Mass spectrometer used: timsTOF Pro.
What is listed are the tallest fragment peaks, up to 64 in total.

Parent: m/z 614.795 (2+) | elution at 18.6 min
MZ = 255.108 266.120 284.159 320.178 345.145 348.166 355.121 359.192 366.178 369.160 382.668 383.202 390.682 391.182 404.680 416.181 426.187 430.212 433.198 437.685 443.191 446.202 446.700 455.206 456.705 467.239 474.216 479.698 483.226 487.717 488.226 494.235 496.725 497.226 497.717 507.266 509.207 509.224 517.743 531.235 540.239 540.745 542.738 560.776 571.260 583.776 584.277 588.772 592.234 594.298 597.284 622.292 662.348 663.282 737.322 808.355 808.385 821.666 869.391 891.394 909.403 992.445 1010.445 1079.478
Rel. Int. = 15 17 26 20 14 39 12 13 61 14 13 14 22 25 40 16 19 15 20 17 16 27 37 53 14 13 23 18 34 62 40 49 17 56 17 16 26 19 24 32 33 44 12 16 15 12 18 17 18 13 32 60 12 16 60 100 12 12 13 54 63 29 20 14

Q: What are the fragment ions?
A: y3 at 320.178 | b3 at 366.178 | b4 at 494.235 | b5 at 622.292 | b6 at 737.322 | b6(2+) at 369.160 | b7 at 808.355 | b7(2+) at 404.680 | b8 at 909.403 | b8(2+) at 455.206 | b9 at 1010.445 | b3-18 at 348.166 | b8-18 at 891.394 | b8-18(2+) at 446.202 | b8-17(2+) at 446.700 | b9-18 at 992.445 | b9-18(2+) at 496.725 | b9-17(2+) at 497.226 | b10-18 at 1079.478 | b10-18(2+) at 540.239 | a5 at 594.298 | LHQQ internal at 507.266 | HQQD internal at 509.207 | b10-18(2+) iso1 at 540.745

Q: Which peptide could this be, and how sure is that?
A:
  DLHQQDATTSL - 99%

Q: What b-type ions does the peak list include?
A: b3, b4, b5, b6, b7, b8 and b9.